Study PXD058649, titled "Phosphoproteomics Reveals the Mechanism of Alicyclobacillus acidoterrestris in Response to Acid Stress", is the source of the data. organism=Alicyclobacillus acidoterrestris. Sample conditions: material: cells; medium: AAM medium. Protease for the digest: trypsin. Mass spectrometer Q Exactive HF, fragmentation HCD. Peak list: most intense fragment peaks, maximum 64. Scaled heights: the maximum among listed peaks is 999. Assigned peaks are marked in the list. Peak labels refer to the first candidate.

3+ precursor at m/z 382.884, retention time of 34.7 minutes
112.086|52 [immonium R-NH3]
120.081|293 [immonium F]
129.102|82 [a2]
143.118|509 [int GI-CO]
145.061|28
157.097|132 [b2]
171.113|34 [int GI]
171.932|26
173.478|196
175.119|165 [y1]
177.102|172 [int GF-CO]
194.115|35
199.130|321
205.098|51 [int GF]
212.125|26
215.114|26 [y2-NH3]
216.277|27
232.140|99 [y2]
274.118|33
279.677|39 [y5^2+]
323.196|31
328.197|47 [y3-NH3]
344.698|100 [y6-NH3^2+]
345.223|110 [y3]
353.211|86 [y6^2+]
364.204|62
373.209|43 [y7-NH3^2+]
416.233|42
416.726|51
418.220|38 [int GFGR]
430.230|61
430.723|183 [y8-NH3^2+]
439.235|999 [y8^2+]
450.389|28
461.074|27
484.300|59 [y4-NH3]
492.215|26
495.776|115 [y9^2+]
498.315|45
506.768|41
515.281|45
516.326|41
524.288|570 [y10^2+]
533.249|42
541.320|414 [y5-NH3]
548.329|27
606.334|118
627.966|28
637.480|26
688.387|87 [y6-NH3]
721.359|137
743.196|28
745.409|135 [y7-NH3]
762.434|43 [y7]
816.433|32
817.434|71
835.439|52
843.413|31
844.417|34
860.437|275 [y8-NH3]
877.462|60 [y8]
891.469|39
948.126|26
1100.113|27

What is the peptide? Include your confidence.
VGIN[Deamidated]GFGRIGR
P(correct): 99%
Lower-ranked matches: none close

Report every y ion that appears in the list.
y1, y2, y3, y5, y6, y7, y8, y9 and y10.